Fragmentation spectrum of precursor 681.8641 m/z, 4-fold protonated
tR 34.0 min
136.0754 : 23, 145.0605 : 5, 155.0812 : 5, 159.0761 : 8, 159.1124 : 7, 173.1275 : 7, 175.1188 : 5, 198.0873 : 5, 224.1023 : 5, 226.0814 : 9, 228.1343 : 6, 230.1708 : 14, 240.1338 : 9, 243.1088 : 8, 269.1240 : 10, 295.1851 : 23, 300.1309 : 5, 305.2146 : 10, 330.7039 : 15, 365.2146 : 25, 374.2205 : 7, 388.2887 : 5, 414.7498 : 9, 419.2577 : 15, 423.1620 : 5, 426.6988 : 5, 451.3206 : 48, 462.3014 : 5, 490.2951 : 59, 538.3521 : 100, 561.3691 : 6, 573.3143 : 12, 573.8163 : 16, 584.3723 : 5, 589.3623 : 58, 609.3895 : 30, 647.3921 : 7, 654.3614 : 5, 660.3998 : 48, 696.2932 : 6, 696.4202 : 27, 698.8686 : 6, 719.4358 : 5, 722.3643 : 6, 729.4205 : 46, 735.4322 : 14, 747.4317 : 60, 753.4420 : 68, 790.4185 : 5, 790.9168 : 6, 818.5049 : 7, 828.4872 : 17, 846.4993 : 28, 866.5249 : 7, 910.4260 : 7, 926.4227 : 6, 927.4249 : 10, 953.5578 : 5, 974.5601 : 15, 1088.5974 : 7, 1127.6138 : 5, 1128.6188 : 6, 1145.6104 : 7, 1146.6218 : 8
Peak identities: {"451.3206": "y1 +K[TMTpro]", "538.3521": "y2 +S", "609.3895": "y3 +A", "696.4202": "y4 +S", "753.4420": "y5 +G", "866.5249": "y6 +I", "953.5578": "y7 +S", "1127.6138": "y9 +SS", "790.4185": "y15++", "419.2577": "b1 +[TMTpro]-N", "490.2951": "b2 +A", "589.3623": "b3 +V", "660.3998": "b4 +A", "747.4317": "b5 +S", "846.4993": "b6 +V", "974.5601": "b7 +Q", "1088.5974": "b8 +N", "735.4322": "y5-H2O", "729.4205": "b5-H2O", "828.4872": "b6-H2O", "462.3014": "a2", "561.3691": "a3", "719.4358": "a5", "818.5049": "a6", "145.0605": "int(GS)", "155.0812": "int(GP)", "159.0761": "int(AS)", "228.1343": "int(VQ)", "243.1088": "int(QN)", "269.1240": "int(NGP)", "300.1309": "int(QNG)", "305.2146": "whole tag", "790.9168": "y15++ isotope", "1128.6188": "y9 isotope"}
Rank 1: [TMTpro]-NAVASVQNGPGGGPSSSSIGSASK[TMTpro] 99%
Modifications: a TMTpro tag on the N-terminus and a TMTpro tag on K24
Chemical formula: C101[13C]14H192N30[15N]4O41
Calculated mass: 2723.4335 Da
Precursor error: -2.3 ppm
Bonds covered: 17 of 23

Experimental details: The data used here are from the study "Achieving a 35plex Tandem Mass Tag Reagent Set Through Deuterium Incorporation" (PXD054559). Species: Homo sapiens. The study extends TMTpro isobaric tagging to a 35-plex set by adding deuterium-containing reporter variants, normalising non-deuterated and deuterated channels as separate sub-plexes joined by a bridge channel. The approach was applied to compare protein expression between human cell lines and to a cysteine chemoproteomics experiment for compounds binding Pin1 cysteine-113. Sample details: material: cells. The digest was prepared with trypsin. Peptides were fragmented with HCD.